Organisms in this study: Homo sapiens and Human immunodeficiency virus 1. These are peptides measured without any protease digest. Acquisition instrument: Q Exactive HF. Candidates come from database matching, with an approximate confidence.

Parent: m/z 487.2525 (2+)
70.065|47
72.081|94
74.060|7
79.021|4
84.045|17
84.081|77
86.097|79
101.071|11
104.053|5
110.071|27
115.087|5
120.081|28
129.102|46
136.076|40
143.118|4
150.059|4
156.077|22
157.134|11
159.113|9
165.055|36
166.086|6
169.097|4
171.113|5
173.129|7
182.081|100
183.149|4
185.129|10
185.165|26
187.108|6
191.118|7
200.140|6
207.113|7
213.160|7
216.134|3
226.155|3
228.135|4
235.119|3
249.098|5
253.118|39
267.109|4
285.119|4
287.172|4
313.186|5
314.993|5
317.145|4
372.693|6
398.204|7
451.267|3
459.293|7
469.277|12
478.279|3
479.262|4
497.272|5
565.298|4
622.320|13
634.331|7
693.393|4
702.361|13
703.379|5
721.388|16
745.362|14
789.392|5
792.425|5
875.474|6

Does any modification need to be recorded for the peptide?
No modifications to list.

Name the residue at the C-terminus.
Tyrosine, written Y.

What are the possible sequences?
#1 KSYSVGVAY | secure, 99%

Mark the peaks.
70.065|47 n/a
72.081|94 imm(V)
74.060|7 n/a
79.021|4 n/a
84.045|17 n/a
84.081|77 imm(K-NH3)
86.097|79 n/a
101.071|11 n/a
104.053|5 n/a
110.071|27 n/a
115.087|5 n/a
120.081|28 n/a
129.102|46 n/a
136.076|40 imm(Y)
143.118|4 n/a
150.059|4 n/a
156.077|22 n/a
157.134|11 n/a
159.113|9 n/a
165.055|36 n/a
166.086|6 n/a
169.097|4 n/a
171.113|5 n/a
173.129|7 n/a
182.081|100 y1
183.149|4 n/a
185.129|10 n/a
185.165|26 n/a
187.108|6 n/a
191.118|7 n/a
200.140|6 n/a
207.113|7 n/a
213.160|7 n/a
216.134|3 b2
226.155|3 n/a
228.135|4 GVA internal
235.119|3 n/a
249.098|5 n/a
253.118|39 y2
267.109|4 n/a
285.119|4 n/a
287.172|4 n/a
313.186|5 n/a
314.993|5 n/a
317.145|4 n/a
372.693|6 n/a
398.204|7 n/a
451.267|3 n/a
459.293|7 n/a
469.277|12 n/a
478.279|3 n/a
479.262|4 n/a
497.272|5 n/a
565.298|4 b5
622.320|13 b6
634.331|7 n/a
693.393|4 a7
702.361|13 n/a
703.379|5 b7-H2O
721.388|16 b7
745.362|14 n/a
789.392|5 n/a
792.425|5 b8
875.474|6 n/a

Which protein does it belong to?
FSD1-like protein (FSD1L, Q9BXM9, Homo sapiens), residues 396 to 404.